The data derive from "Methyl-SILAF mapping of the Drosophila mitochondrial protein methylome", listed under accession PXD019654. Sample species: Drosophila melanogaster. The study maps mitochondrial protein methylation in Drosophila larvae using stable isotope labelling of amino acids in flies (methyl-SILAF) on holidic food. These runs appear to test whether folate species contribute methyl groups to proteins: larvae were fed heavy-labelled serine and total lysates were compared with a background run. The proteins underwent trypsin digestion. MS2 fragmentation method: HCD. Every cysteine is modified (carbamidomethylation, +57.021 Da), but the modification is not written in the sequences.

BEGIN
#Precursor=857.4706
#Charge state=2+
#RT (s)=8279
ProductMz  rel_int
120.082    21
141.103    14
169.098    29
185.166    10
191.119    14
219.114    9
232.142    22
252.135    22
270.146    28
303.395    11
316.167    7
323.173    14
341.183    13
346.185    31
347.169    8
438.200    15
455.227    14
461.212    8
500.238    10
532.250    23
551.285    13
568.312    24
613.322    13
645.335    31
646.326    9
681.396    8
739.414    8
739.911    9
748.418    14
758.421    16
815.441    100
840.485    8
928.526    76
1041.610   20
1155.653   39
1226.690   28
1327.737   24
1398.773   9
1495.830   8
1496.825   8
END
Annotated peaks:
232.14 y2 +GR
346.19 y3 +N
461.21 y4 +D
532.25 y5 +A
645.34 y6 +L
758.42 y7 +L
815.44 y8 +G
928.53 y9 +L
1041.61 y10 +L
1155.65 y11 +N
1226.69 y12 +A
1327.74 y13 +T
1398.77 y14 +A
1495.83 y15 +P
748.42 y15++
219.11 b2 +FA
316.17 b3 +P
739.41 y15-H2O++
739.91 y15-NH3++
191.12 a2
141.10 int(AP-CO)
169.10 int(AP)
252.14 int(PAT-H2O)
270.15 int(PAT)
341.18 int(APAT)
455.23 int(PATAN)
568.31 int(PATANL)
120.08 F immonium
1496.83 y15 isotope
Suggested sequence: FAPATANLLGLLADNGR
Estimated confidence: moderate
Observed mass: 1712.927 Da